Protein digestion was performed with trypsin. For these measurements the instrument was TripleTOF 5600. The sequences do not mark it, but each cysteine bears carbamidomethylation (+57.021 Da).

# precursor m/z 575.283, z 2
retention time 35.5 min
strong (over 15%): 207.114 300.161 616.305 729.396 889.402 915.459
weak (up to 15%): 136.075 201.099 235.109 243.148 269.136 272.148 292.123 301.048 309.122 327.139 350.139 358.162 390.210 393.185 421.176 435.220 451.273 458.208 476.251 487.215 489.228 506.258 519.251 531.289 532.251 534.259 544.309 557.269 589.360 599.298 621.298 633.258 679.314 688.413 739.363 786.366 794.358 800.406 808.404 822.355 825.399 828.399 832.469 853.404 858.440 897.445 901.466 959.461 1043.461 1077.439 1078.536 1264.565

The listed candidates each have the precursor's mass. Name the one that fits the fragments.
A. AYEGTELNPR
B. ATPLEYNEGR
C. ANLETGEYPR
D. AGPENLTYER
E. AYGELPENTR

The answer is AYGELPENTR, option E. Counting the matched b and y ions gives 5 for A, 2 for B, 2 for C, 1 for D and 10 for E.

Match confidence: 99%
Ion assignments: 390.21 y3 | 519.25 y4 | 616.31 y5 | 729.40 y6 | 858.44 y7 | 915.46 y8 | 1078.54 y9 | 235.11 b2 | 421.18 b4 | 534.26 b5 | 897.45 y8-H2O | 207.11 a2 | 350.14 internal YGE | 136.08 immonium Y